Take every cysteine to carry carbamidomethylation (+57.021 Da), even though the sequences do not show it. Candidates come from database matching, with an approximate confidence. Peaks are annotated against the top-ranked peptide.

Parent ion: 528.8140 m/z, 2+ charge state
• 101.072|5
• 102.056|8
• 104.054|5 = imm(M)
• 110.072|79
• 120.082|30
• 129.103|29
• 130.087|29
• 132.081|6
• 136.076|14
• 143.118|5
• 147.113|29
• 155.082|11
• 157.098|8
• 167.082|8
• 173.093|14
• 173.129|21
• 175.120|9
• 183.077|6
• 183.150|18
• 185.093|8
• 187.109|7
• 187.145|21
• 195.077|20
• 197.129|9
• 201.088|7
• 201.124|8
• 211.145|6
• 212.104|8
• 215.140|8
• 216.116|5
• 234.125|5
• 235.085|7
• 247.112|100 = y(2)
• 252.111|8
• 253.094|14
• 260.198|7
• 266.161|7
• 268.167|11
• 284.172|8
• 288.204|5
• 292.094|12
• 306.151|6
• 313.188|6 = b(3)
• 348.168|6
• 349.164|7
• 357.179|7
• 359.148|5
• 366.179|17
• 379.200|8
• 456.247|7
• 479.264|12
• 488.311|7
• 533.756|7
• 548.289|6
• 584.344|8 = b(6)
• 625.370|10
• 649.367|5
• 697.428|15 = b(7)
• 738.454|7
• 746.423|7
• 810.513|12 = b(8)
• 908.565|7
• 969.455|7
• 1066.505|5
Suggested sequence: KPSTAVLLPM (0.70)
Observed mass: 1055.613 Da

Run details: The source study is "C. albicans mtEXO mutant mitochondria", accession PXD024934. The material is from Candida albicans. The sample: material: isolated mitochondria; extract: FASP trypsin digest. The protein sample was treated with trypsin for digestion. Peptides were fragmented with HCD and the spectra were recorded on LTQ Orbitrap Elite.